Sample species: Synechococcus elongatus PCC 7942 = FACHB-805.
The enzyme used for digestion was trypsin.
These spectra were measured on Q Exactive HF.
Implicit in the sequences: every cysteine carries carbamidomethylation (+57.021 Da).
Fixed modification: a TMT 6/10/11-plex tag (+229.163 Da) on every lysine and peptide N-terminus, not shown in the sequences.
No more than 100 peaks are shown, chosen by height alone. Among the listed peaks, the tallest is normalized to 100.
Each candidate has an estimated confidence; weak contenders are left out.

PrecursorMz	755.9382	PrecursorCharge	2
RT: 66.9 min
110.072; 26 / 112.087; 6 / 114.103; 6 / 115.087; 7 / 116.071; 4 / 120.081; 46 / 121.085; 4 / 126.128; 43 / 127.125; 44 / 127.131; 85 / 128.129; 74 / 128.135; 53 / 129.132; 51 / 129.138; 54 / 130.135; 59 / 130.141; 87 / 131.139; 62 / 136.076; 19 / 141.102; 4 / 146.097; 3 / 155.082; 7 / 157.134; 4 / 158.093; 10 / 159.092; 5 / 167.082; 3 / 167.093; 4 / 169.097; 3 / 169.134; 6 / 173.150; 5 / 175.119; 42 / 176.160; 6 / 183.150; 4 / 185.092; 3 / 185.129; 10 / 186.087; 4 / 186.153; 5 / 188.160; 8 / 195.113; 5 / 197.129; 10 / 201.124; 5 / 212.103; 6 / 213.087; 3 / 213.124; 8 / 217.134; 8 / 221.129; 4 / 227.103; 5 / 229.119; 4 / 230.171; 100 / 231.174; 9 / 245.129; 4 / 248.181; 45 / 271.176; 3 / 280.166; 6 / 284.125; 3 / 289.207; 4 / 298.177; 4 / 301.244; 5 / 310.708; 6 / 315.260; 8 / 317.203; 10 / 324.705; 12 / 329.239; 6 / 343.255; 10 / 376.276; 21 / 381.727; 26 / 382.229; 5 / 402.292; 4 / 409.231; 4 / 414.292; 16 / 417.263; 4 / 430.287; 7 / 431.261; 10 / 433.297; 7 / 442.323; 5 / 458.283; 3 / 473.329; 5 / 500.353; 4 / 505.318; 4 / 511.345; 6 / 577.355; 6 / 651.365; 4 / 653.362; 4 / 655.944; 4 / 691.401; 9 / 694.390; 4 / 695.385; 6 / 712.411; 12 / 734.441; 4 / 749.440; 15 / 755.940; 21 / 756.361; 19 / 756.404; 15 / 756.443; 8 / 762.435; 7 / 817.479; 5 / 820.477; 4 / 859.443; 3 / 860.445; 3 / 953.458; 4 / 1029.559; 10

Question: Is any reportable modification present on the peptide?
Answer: No, nothing to report.

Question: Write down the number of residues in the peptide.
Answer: Length: 9 residues.

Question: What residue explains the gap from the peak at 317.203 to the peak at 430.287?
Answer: The spacing of 113.084 matches leucine or isoleucine (L/I), whose residue mass is 113.084.

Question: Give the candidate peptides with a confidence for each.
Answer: SLFNAPFEK, probability 99%

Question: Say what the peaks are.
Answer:
120.081,Imm-F
121.085,Imm-F 13C
126.128,tag reporter
127.125,tag reporter
127.131,tag reporter
128.129,tag reporter
128.135,tag reporter
129.132,tag reporter
129.138,tag reporter
130.135,tag reporter
130.141,tag reporter
131.139,tag reporter
230.171,cleaved tag
231.174,cleaved tag 13C
289.207,a1+
317.203,b1+
376.276,y1+
402.292,a2+
430.287,b2+
505.318,y2+
577.355,b3+
691.401,b4+
734.441,a5+
749.440,y4+
755.940,precursor++
756.443,precursor++ 13C
762.435,b5+
820.477,y5+

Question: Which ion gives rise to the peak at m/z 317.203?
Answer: At m/z 317.203: b1+, corresponding to the first residue (S), charge 1+.

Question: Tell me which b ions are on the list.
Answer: b1, b2, b3, b4 and b5.

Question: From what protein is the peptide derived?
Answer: Adenosylmethionine-8-amino-7-oxononanoate aminotransferase (bioA, Q31SA6), residues 152 to 160.